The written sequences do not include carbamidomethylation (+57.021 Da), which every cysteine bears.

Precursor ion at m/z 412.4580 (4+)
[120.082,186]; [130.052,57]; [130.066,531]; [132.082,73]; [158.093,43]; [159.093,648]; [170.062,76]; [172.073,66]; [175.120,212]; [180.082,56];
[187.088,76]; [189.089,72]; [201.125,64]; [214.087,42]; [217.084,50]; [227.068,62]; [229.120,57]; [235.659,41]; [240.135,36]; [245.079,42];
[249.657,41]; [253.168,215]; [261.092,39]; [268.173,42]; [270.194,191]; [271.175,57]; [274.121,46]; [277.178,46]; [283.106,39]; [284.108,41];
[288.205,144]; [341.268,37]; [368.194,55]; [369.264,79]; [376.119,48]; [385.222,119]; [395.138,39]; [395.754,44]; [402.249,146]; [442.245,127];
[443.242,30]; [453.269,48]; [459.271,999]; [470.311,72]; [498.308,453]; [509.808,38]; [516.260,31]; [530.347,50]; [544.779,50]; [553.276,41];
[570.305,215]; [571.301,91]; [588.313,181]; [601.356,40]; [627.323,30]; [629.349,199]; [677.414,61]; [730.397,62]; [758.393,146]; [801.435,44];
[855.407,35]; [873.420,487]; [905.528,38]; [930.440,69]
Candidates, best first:
* LRVEMEDWEGNLR (confidence 0.99)
Mods: none; Monoisotopic mass: 1645.7882 Da; Precursor mass error: +8.9 ppm; Intensity explained: 71%; Cleavages seen: 11 of 12; Taxon: Homo sapiens; Observed mass: 1645.803 Da
Assigned peaks:
  459.271 y4
  159.093 W immonium
  873.420 b7
  498.308 b4
  570.305 y5-H2O
  253.168 b2-NH3
  175.120 y1
  629.349 b5
  270.194 b2
  588.313 y5
  758.393 b6
  402.249 y3
  288.205 y2
  442.245 y4-NH3
  385.222 y3-NH3
  369.264 b3
  470.311 a4
  172.073 internal-GN
  201.125 internal-VE-CO
  730.397 a6
  227.068 internal-ED-H2O
  271.175 y2-NH3
  229.120 internal-VE
  217.084 internal-ED-CO
  376.119 internal-MED
  158.093 y1-NH3
  245.079 internal-ED
  249.657 b4++
  601.356 a5
  261.092 internal-EM
  341.268 a3
  855.407 b7-H2O
  516.260 internal-RVEM

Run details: The sample was obtained from Homo sapiens. Digestion: trypsin. Spectra were acquired by HCD fragmentation.